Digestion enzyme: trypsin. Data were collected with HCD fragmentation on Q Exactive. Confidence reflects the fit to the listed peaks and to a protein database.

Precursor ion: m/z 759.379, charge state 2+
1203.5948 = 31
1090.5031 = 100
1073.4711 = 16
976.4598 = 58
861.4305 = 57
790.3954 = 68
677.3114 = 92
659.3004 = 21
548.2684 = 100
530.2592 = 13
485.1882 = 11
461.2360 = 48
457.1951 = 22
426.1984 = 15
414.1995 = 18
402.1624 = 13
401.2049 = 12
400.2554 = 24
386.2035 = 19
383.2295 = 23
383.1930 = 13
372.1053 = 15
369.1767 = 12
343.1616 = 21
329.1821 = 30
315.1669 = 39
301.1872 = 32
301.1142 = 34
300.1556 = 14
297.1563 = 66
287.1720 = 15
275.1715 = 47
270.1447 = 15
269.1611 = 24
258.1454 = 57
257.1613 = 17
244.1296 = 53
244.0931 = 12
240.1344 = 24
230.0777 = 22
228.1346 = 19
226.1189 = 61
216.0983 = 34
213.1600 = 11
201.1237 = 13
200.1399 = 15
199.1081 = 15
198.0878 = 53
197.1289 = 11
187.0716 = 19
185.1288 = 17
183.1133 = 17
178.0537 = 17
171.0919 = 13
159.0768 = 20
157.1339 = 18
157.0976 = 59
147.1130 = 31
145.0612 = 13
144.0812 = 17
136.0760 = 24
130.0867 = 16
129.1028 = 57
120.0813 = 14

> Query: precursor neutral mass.
That works out to 1516.743 Da: (m/z − 1.00728) × 2.

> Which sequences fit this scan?
VGSALNDAIESGEQK - 99%

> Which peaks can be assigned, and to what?
548.2684 [y5] | 1090.5031 [y10] | 677.3114 [y6] | 790.3954 [y7] | 297.1563 [b4-H2O] | 226.1189 [b3-H2O] | 157.0976 [b2] | 976.4598 [y9] | 258.1454 [y2-NH3] | 861.4305 [y8] | 129.1028 [a2] | 244.1296 [b3] | 198.0878 [int. GSA-H2O] | 461.2360 [y4] | 275.1715 [y2] | 315.1669 [b4] | 301.1142 [int. NDA] | 216.0983 [int. GSA] | 1203.5948 [y11] | 147.1130 [y1] | 329.1821 [int. GSAL] | 230.0777 [int. ND] | 659.3004 [y6-H2O] | 343.1616 [int. LND] | 159.0768 [int. SA] | 228.1346 [int. LN] | 386.2035 [y3-H2O] | 187.0716 [int. DA] | 157.1339 [int. AL-CO] | 414.1995 [int. ALND] | 185.1288 [int. AL] | 257.1613 [y2-H2O] | 130.0867 [y1-NH3] | 1073.4711 [y10-NH3] | 287.1720 [a4] | 200.1399 [int. LN-CO] | 300.1556 [int. DAI] | 145.0612 [int. GS] | 402.1624 [int. SGEQ] | 530.2592 [y5-H2O] | 401.2049 [int. AIES]